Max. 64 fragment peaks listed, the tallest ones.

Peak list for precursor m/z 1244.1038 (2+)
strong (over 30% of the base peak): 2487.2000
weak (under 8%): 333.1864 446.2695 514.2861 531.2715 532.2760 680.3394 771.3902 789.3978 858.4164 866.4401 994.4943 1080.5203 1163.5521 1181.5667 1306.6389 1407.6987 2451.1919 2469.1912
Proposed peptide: ATLVESSTSGFTPSGAGASVSM[+15.9949]IASR 90%
Modified residues: oxidation on M22 | Elemental formula: C103H171N29O40S | Calculated mass: 2486.1959 Da | Precursor error: -1.1 ppm | Intensity explained: 92% | Bond coverage: 9 of 25 | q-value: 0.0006 | Protein: Nuclear autoantigenic sperm protein (Nasp, Q99MD9) | Species: Mus musculus | Precursor neutral mass: 2486.193 Da
Interpreted peaks: 333.1864 (y3), 446.2695 (y4), 514.2861 (b5), 680.3394 (y6), 771.3902 (b8-H2O), 789.3978 (b8), 858.4164 (b9-H2O), 866.4401 (y8), 994.4943 (y10), 1080.5203 (b11), 1163.5521 (b12-H2O), 1181.5667 (b12), 1306.6389 (y14), 1407.6987 (y15), 2487.2000 (prec)

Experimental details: Source organism: Mus musculus. Recorded for this sample: treatment: proximity-dependent biotinylation of Lima1 interactors; extract: anti-biotin antibody enrichment of biotinylated peptides. Enzyme: trypsin. Instrument: timsTOF Pro. Where isotope peaks gave a fragment's charge, it was converted to its singly charged m/z.